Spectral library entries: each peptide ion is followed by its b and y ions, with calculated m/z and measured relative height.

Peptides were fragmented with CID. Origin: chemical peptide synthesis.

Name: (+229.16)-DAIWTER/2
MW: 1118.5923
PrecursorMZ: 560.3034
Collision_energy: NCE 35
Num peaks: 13
175.1190 420 y1
304.1616 100 y2
345.1971 719 b1
388.2085 240 y6 2+
405.2092 130 y3
416.2343 330 b2
529.3184 999 b3
591.2885 290 y4
704.3726 220 y5
715.3976 719 b4
775.4097 839 y6
816.4453 400 b5
945.4879 889 b6

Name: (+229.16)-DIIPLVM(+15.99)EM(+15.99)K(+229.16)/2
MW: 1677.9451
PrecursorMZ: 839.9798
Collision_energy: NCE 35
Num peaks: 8
345.1971 300 b1
458.2812 500 b2
523.3112 100 y2
571.3653 999 b3
781.5021 100 b5
799.3891 300 y4
880.5705 100 b6
1108.5944 699 y7

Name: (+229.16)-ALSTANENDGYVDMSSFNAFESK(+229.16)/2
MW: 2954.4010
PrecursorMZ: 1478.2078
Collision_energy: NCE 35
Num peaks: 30
414.2914 20 b2
463.3078 70 y2
501.3234 50 b3
592.3503 60 y3
602.3711 80 b4
673.4082 120 b5
739.4188 100 y4
787.4511 90 b6
810.4559 90 y5
916.4937 180 b7
924.4988 140 y6
1030.5366 100 b8
1071.5673 80 y7
1142.0073 20 y18 2+
1145.5636 999 b9
1158.5992 170 y8
1202.5851 40 b10
1228.0497 20 y20 2+
1245.6312 200 y9
1365.6484 190 b11
1376.6718 679 y10
1491.6987 170 y11
1579.7438 390 b13
1590.7671 130 y12
1710.7842 70 b14
1753.8304 50 y13
1797.8163 30 b15
1810.8519 699 y14
1884.8483 20 b16
1925.8789 80 y15

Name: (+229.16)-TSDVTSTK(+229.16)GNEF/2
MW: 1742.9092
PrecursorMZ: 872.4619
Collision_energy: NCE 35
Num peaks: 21
331.2179 49 b1
418.2499 49 b2
533.2769 853 b3
556.7929 12 y8 2+
632.3453 134 b4
639.8689 268 b8 2+
663.8406 24 y10 2+
668.3796 85 b9 2+
707.3566 61 y11 2+
725.4011 402 b10 2+
733.3929 122 b5
789.9224 999 b11 2+
820.4250 134 b6
823.4511 146 y5
921.4727 37 b7
924.4988 73 y6
1011.5308 134 y7
1112.5785 171 y8
1211.6470 475 y9
1326.6738 24 y10
1413.7059 49 y11

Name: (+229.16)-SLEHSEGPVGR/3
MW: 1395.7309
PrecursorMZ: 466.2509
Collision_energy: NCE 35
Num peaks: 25
175.1190 30 y1
214.6344 10 y4 2+
232.1404 40 y2
243.1452 20 y5 2+
317.2022 30 b1
331.2088 20 y3
348.6975 899 b4 2+
351.1825 30 y7 2+
392.2136 480 b5 2+
419.7119 210 y8 2+
428.2616 320 y4
430.2863 120 b2
456.7349 300 b6 2+
484.2332 70 y9 2+
485.2831 999 y5
533.7720 50 b8 2+
540.7753 30 y10 2+
559.3289 889 b3
583.3062 50 b9 2+
611.8169 70 b10 2+
614.3256 430 y6
696.3878 130 b4
701.3577 759 y7
838.4166 10 y8
969.4839 10 b7

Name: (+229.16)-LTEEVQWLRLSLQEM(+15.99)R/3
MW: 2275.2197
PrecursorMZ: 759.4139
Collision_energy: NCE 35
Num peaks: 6
692.8929 10 b9 2+
702.3871 10 b4
738.3930 999 y11 2+
913.5223 10 b13 2+
967.4937 10 y15 2+
978.0436 80 b14 2+

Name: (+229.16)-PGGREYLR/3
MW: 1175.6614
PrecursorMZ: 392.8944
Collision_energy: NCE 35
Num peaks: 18
175.1190 460 y1
226.1368 30 y3 2+
288.2030 250 y2
290.6581 50 y4 2+
299.1871 320 b4 2+
327.2230 30 b1
363.7084 470 b5 2+
368.7086 100 y5 2+
384.2444 410 b2
397.2194 20 y6 2+
425.7301 110 y7 2+
441.2659 300 b3
445.2401 509 b6 2+
451.2664 450 y3
501.7821 999 b7 2+
580.3090 629 y4
597.3670 10 b4
889.4730 30 b6

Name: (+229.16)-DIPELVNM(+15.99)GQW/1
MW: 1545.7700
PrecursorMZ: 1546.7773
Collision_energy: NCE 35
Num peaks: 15
458.2812 120 b2
555.3340 20 b3
651.2555 50 y5
684.3766 390 b4
750.3239 20 y6
797.4606 539 b5
863.4080 20 y7
896.5291 999 b6
992.4506 20 y8
1010.5720 460 b7
1089.5034 519 y9
1157.6074 230 b8
1202.5874 200 y10
1214.6288 120 b9
1342.6874 709 b10

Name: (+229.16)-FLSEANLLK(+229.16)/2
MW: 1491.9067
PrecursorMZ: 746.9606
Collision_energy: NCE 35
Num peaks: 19
358.7470 270 y4 2+
376.2757 999 y1
377.2386 679 b1
489.3598 539 y2
490.3227 589 b2
502.3029 60 y7 2+
558.8449 70 y8 2+
577.3547 300 b3
602.4438 310 y3
706.3973 729 b4
716.4868 559 y4
777.4344 360 b5
787.5239 649 y5
891.4774 420 b6
916.5665 310 y6
1003.5985 869 y7
1004.5614 929 b7
1116.6826 639 y8
1117.6455 839 b8

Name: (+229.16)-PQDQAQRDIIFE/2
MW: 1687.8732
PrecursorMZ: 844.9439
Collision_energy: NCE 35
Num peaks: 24
295.1288 22 y2
327.2230 11 b1
408.2129 11 y3
455.2816 98 b2
496.2640 11 y8 2+
521.2970 11 y4
527.2856 87 b7 2+
570.3085 815 b3
584.7991 945 b8 2+
636.3239 11 y5
641.3411 630 b9 2+
697.8831 652 b10 2+
698.3671 326 b4
769.4042 130 b5
771.4173 999 b11 2+
792.4250 109 y6
897.4628 109 b6
920.4836 33 y7
991.5208 98 y8
1119.5793 489 y9
1168.5908 43 b8
1234.6062 33 y10
1281.6749 43 b9
1394.7589 87 b10

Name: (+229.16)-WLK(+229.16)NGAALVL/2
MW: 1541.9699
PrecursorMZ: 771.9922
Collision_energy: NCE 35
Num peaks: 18
231.1703 20 y2
344.2544 50 y3
415.2915 30 y4
416.2495 30 b1
486.3286 20 y5
529.3336 70 b2
543.3501 50 y6
564.8502 130 b6 2+
600.3687 460 b7 2+
657.3930 999 y7
706.4449 999 b9 2+
886.5915 20 b3
1000.6344 10 b4
1014.6509 20 y8
1127.7350 20 y9
1128.6930 20 b6
1199.7301 230 b7
1312.8142 30 b8